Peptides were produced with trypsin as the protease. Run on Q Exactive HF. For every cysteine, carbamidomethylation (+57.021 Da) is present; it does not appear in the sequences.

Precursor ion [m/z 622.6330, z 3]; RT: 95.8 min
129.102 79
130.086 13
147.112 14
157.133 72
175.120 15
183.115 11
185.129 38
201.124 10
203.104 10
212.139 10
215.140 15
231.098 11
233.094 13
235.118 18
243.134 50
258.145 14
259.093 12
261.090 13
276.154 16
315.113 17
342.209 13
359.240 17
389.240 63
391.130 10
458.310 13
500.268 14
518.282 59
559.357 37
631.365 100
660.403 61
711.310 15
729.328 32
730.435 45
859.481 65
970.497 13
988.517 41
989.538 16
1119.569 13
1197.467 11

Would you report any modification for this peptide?
No modifications to list.

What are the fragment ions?
147.112 (y1); 276.154 (y2); 389.240 (y3); 518.282 (y4); 631.365 (y5); 730.435 (y6); 859.481 (y7); 988.517 (y8); 1119.569 (y9); 185.129 (b2); 129.102 (y1-H2O); 130.086 (y1-NH3); 258.145 (y2-H2O); 500.268 (y4-H2O); 970.497 (y8-H2O); 729.328 (b7-H2O); 157.133 (a2); 203.104 (internal TE-CO); 215.140 (internal LT); 231.098 (internal TE); 233.094 (internal TM); 243.134 (internal LE); 259.093 (internal EE); 261.090 (internal ME); 391.130 (internal TEC)

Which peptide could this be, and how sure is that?
ALTECATMEEVLELEK
Confidence: 99%
Other candidates: none in contention
Another precursor seems to contribute: SKPHVNIGTIGHVDHGKTTLTAAITTVLAR (5+, m/z 622.55): 175.120 (y1); 359.240 (y3); 458.310 (y4); 559.357 (y5); 660.403 (y6)